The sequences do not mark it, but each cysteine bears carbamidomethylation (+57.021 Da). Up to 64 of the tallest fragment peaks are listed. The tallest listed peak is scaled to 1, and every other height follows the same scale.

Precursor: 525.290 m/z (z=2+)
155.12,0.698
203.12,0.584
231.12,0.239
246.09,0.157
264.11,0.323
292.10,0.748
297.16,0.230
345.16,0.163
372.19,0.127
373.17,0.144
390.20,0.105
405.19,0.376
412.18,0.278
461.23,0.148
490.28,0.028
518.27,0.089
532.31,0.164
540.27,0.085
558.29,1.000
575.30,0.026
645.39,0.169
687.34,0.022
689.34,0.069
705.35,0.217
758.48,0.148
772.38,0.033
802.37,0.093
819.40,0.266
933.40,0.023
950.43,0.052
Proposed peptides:
1. GN(-17.03)HLIGNTIK (moderate)
Peak labels: a3 264.11; b3 292.10; b4 405.19; a5 490.28; b5 518.27; y5 532.31; b6 575.30; y6 645.39; b7 689.34; y7 758.48; b8-H2O 772.38

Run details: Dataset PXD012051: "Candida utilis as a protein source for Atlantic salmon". Sample organism: Salmo salar. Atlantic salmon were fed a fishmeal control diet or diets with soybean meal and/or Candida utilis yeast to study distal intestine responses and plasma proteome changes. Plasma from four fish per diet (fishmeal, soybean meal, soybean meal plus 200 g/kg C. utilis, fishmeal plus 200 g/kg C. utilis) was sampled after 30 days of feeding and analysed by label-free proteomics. Conditions of this sample: material: blood plasma. Proteins were proteolysed with trypsin. For these measurements the instrument was Q Exactive.